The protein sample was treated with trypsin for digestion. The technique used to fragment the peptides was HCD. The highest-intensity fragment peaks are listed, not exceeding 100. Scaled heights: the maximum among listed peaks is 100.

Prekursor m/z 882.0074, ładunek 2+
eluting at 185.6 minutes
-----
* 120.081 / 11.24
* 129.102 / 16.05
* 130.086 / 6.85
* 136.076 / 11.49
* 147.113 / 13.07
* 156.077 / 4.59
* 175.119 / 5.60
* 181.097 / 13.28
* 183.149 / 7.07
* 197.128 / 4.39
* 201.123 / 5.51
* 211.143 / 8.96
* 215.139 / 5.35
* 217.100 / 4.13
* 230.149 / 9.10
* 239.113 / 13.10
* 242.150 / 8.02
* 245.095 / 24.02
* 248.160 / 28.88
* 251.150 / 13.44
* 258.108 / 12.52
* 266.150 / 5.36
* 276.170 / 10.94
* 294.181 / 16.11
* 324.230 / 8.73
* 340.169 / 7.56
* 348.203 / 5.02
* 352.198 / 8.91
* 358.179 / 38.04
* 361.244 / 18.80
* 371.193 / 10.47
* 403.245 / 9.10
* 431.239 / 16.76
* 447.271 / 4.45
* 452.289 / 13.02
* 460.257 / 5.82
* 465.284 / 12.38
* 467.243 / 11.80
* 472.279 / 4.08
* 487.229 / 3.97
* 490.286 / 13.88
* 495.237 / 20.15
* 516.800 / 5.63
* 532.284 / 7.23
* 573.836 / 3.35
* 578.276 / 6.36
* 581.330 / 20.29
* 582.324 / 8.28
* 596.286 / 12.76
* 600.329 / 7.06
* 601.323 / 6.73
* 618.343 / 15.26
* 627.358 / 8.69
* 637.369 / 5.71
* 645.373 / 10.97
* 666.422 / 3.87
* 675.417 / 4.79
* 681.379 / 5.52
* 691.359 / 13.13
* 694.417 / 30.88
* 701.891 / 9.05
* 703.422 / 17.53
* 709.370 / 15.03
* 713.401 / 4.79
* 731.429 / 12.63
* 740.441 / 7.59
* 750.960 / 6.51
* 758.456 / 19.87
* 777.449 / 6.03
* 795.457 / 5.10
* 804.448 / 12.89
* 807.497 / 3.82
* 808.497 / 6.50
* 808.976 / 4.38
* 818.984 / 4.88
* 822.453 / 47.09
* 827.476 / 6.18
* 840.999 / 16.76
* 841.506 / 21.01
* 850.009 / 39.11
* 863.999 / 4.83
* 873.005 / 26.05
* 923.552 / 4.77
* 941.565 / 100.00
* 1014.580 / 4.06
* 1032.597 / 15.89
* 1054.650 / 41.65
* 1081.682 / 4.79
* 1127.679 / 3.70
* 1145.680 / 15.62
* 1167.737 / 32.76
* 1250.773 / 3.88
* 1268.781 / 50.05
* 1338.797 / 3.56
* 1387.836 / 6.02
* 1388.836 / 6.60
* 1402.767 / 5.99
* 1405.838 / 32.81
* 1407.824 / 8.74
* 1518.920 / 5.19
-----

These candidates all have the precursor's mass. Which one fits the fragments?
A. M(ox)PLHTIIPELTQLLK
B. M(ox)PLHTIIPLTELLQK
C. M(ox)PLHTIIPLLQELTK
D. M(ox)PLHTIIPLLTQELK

Selected: C, M(ox)PLHTIIPLLQELTK.

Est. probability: 99%
Assignments:
mz,ion
147.113,y1
248.160,y2
361.244,y3
490.286,y4
618.343,y5
731.429,y6
941.565,y8
1054.650,y9
1167.737,y10
1268.781,y11
1405.838,y12
703.422,y12²⁺
1518.920,y13
808.497,y14²⁺
245.095,b2
358.179,b3
495.237,b4
596.286,b5
709.370,b6
822.453,b7
460.257,b8²⁺
1032.597,b9
516.800,b9²⁺
1145.680,b10
637.369,b11²⁺
1402.767,b12
701.891,b12²⁺
129.102,y1-H2O
130.086,y1-NH3
230.149,y2-H2O
472.279,y4-H2O
600.329,y5-H2O
601.323,y5-NH3
923.552,y8-H2O
1250.773,y11-H2O
1387.836,y12-H2O
694.417,y12-H2O²⁺
750.960,y13-H2O²⁺
181.097,b2-CH4SO
294.181,b3-CH4SO
340.169,b3-H2O
431.239,b4-CH4SO
532.284,b5-CH4SO
578.276,b5-H2O
645.373,b6-CH4SO
691.359,b6-H2O
758.456,b7-CH4SO
804.448,b7-H2O
1014.580,b9-H2O
1081.682,b10-CH4SO
217.100,a2
467.243,a4
681.379,a6
850.009,precursor-CH4SO²⁺
873.005,precursor-H2O²⁺
183.149,internal-PL-CO
197.128,internal-TI-H2O
211.143,internal-PL
215.139,internal-TI
239.113,internal-HT
242.150,internal-LQ
251.150,internal-LH
258.108,internal-QE
324.230,internal-IIP
348.203,internal-PLH
352.198,internal-LHT
371.193,internal-LQE
452.289,internal-PLLQ
465.284,internal-LHTI
581.330,internal-PLLQE
675.417,internal-PLHTII
1388.836,y12-H2O M+1